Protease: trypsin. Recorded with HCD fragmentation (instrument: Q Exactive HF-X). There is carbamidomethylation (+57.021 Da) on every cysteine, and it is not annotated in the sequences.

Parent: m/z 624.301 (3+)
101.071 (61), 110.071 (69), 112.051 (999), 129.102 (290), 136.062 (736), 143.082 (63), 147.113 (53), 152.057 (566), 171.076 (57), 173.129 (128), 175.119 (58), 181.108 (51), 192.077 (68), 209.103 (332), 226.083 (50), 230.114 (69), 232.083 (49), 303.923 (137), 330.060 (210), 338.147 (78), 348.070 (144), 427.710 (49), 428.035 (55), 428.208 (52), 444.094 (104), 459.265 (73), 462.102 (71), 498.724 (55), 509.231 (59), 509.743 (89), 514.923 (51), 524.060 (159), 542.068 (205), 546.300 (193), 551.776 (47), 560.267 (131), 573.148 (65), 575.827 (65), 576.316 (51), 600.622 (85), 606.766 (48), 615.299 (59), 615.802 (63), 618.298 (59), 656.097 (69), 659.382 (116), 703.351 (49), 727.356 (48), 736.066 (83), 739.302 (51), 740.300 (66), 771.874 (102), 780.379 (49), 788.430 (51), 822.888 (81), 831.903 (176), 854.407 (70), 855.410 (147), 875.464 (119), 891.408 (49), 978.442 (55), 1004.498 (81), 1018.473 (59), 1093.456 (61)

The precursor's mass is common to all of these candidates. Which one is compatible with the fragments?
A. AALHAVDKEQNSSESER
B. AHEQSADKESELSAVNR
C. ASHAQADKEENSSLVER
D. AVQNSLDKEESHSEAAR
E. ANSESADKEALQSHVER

B, i.e. AHEQSADKESELSAVNR. How many b and y ions does each candidate match? 2 for A, 14 for B, 1 for C, 1 for D and 1 for E.

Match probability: 0.99
Matched peaks: imm Q at 101.07, imm H at 110.07, y1 at 175.12, a2 at 181.11, b2 at 209.10, b3 at 338.15, y4 at 459.27, b9++ at 498.72, y5 at 546.30, y16+++ at 600.62, b11++ at 606.77, y11-NH3++ at 615.80, precursor-H2O+++ at 618.30, y6 at 659.38, y13++ at 703.35, b7 at 739.30, y7 at 788.43, y15++ at 831.90, y8 at 875.46, y9 at 1004.50